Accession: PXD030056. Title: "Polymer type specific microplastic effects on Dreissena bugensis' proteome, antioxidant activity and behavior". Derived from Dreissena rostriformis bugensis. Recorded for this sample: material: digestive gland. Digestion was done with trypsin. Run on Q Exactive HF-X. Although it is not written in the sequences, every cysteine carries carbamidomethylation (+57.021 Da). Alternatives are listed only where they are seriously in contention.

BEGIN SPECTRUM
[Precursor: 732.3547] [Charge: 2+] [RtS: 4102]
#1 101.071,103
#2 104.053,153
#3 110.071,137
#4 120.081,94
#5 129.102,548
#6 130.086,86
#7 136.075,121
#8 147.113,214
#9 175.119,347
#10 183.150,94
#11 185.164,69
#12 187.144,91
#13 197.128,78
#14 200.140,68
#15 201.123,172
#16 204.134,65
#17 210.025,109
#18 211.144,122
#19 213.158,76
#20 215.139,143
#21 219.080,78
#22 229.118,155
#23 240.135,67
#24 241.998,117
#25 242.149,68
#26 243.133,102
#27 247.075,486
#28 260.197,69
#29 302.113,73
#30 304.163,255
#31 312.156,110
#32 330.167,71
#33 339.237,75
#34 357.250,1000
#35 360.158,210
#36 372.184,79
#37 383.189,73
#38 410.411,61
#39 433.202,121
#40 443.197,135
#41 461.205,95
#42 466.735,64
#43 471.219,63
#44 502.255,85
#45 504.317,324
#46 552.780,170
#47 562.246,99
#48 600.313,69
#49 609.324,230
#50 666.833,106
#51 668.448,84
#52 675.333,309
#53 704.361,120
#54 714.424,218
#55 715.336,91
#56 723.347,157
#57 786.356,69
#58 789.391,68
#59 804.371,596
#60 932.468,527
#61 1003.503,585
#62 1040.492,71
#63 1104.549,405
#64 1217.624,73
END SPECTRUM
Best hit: MDLTAKELEEER (99%)
Formula: C60H102N16O24S | Calculated mass: 1462.6974 Da | Bonds covered: 11 of 11 | Stretches of unproven order: none
Annotation: [(104.053, "imm. M"), (175.119, "y1+"), (187.144, "internal-LT-CO"), (197.128, "internal-LT-H2O"), (200.140, "internal-AK"), (201.123, "internal-DL-CO"), (215.139, "internal-LT"), (219.080, "a2+"), (229.118, "internal-DL"), (243.133, "internal-EL"), (247.075, "b2+"), (304.163, "y2+"), (312.156, "internal-DLT-H2O"), (330.167, "internal-DLT"), (360.158, "b3+"), (433.202, "y3+"), (443.197, "b4-H2O+"), (461.205, "b4+"), (466.735, "y7++"), (502.255, "y8++"), (552.780, "y9++"), (562.246, "y4+"), (600.313, "y10-H2O++"), (609.324, "y10++"), (666.833, "y11++"), (675.333, "y5+"), (723.347, "precursor-H2O++"), (786.356, "y6-H2O+"), (804.371, "y6+"), (932.468, "y7+"), (1003.503, "y8+"), (1104.549, "y9+"), (1217.624, "y10+")]